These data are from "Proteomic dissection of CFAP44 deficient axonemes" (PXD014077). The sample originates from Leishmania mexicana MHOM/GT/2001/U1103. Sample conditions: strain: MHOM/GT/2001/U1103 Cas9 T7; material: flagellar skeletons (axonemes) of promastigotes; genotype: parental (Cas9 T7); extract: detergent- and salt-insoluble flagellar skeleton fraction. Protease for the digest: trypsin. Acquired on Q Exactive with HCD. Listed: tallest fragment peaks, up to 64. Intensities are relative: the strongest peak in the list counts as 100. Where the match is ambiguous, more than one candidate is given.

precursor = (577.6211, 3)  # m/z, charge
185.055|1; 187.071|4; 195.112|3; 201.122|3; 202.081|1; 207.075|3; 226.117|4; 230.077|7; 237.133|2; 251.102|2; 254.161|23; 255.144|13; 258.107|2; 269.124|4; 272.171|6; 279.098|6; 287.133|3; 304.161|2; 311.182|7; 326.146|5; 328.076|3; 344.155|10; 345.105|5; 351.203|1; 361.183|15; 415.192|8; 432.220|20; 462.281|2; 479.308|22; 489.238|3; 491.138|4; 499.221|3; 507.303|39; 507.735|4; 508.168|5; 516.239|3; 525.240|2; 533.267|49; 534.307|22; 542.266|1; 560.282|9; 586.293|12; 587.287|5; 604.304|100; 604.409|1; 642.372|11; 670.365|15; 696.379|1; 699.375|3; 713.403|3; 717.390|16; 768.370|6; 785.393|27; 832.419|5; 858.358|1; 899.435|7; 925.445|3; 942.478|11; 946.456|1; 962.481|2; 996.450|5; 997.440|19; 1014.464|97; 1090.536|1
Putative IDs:
1. RPGPVYDNDIATAGER (confident)
Modifications: none | Molecular formula: C73H115N23O26 | Precursor mass error: +1.8 ppm | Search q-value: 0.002 | From protein: Uncharacterized protein (LMXM_19_0520, E9AS04) | Neutral mass: 1729.841 Da | Termini: one end was not made by the enzyme | Residues whose order the peaks leave open: R1-P2, P4-V5, E15-R16
Labelled peaks: [(187.071, "GE internal"), (202.081, "DN-CO internal"), (230.077, "DN internal"), (237.133, "b_2-NH3"), (251.102, "YD-CO internal"), (254.161, "b_2"), (258.107, "AGE internal"), (279.098, "YD internal"), (287.133, "y_2-NH3"), (304.161, "y_2"), (311.182, "b_3"), (344.155, "y_3-NH3"), (345.105, "DND internal"), (351.203, "PGPV internal"), (361.183, "y_3"), (415.192, "y_4-NH3"), (432.220, "y_4"), (479.308, "a_5"), (499.221, "b_9-NH3++"), (507.303, "b_5"), (507.735, "b_9++"), (508.168, "YDND internal"), (516.239, "y_5-NH3"), (533.267, "y_5"), (586.293, "y_6-H2O"), (604.304, "y_6"), (642.372, "a_6"), (670.365, "b_6"), (699.375, "y_7-H2O"), (717.390, "y_7"), (768.370, "b_7-NH3"), (785.393, "b_7"), (832.419, "y_8"), (899.435, "b_8"), (946.456, "y_9"), (996.450, "b_9-H2O"), (997.440, "b_9-NH3"), (1014.464, "b_9")]